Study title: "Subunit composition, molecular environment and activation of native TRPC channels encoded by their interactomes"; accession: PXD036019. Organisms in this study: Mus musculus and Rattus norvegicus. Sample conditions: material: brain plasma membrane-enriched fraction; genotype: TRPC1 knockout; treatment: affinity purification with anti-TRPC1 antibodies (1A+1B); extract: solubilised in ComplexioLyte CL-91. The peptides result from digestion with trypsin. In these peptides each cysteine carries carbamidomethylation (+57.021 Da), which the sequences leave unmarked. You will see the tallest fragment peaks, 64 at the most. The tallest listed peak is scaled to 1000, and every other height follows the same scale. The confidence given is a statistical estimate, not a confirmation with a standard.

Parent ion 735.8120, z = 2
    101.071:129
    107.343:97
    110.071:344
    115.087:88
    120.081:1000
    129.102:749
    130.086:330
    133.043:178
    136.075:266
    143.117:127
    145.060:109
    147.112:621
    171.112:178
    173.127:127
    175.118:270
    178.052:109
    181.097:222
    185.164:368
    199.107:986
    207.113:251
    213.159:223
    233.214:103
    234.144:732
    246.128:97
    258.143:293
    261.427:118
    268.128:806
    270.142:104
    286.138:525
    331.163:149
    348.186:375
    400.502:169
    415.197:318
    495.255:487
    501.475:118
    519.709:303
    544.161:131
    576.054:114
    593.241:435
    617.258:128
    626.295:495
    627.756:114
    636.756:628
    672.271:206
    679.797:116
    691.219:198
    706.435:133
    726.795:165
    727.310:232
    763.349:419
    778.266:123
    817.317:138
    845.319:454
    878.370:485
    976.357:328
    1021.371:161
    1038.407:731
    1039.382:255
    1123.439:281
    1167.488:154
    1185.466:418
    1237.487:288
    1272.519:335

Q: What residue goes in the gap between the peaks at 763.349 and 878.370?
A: The observed gap, 115.021, agrees with the residue mass of aspartate (D), 115.027.

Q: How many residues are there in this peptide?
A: Peptide length = 12 residues.

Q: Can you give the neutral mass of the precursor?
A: By the relation M = (m/z − 1.00728) × 2, M is 1469.609 Da.

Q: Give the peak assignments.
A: 110.071: immonium H | 120.081: immonium F | 129.102: y(1)-H2O | 130.086: y(1)-NH3 | 133.043: immonium C(cam) | 147.112: y(1) | 171.112: a(2) | 181.097: b(2)-H2O | 199.107: b(2) | 234.144: y(2) | 258.143: a(3) | 268.128: b(3)-H2O | 286.138: b(3) | 331.163: y(3)-NH3 | 348.186: y(3) | 415.197: b(4)-H2O | 495.255: y(4) | 519.709: y(8)++ | 544.161: int CDHM | 593.241: b(5) | 626.295: y(5) | 627.756: y(10)-H2O++ | 636.756: y(10)++ | 672.271: y(11)++ | 726.795: precursor-H2O++ | 763.349: y(6) | 817.317: a(7) | 845.319: b(7) | 878.370: y(7) | 976.357: b(8) | 1021.371: y(8)-NH3 | 1038.407: y(8) | 1123.439: b(9) | 1185.466: y(9) | 1237.487: b(10) | 1272.519: y(10)

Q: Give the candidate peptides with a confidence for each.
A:
1. (+27.99)-VASFCDHMFNSK	highly likely, 90%

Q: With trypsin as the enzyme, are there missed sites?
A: No missed cleavages.

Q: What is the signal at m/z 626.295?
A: Peak m/z 626.295 -> y(5): the last 5 residues (MFNSK), charge 1+.

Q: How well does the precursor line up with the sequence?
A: By calculation the m/z is 735.8107, which means an error of +1.8 ppm.